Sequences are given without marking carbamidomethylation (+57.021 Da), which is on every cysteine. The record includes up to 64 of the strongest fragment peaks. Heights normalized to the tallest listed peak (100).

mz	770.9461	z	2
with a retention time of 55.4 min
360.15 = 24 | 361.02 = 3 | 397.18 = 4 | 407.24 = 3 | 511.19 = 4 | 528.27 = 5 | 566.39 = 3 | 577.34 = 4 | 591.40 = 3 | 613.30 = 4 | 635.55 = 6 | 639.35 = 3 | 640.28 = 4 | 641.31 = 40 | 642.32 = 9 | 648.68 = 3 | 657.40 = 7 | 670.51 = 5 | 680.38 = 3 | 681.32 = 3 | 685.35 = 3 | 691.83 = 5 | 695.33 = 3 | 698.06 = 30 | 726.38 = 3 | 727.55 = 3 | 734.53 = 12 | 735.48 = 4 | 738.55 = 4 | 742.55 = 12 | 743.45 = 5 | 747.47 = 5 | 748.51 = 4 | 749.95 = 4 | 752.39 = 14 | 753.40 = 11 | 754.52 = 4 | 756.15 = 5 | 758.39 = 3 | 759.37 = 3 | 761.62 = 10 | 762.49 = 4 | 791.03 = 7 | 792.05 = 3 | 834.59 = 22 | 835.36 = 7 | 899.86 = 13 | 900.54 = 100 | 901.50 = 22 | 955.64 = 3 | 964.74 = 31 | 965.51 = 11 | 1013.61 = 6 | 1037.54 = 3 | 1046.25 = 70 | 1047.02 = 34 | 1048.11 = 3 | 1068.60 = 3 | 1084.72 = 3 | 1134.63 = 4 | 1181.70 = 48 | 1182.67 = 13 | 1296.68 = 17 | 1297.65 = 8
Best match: PFDPAIPLLGIYPK
Estimated confidence: confident
Also possible: n/a
Modifications: none; Molecular formula: C77H117N15O18; Theoretical neutral mass: 1539.8701 Da; Share of listed intensity explained: 45%; Backbone bonds with an ion: 8 of 13; Neutral mass: 1539.878 Da; Cleavage: one end was not made by the enzyme
Matched peaks:
mz,ion
360.15,b(3)
361.02,b(3) iso1
407.24,y(3)
528.27,b(5)
577.34,y(5)
591.40,y(11)²⁺
613.30,a(6)
641.31,b(6)
642.32,b(6) iso1
761.62,prec-H2O²⁺
900.54,y(8)
901.50,y(8) iso1
1013.61,y(9)
1084.72,y(10)
1134.63,b(11)
1181.70,y(11)
1182.67,y(11) iso1
1296.68,y(12)
1297.65,b(12)

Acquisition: Sample details: run type: standard; material: synthetic tryptic peptide pool. Instrument: Orbitrap Fusion ETD; fragmentation: CID. Low-resolution MS/MS; allow 0.5 m/z on fragment masses. The sample consists of synthetic peptides.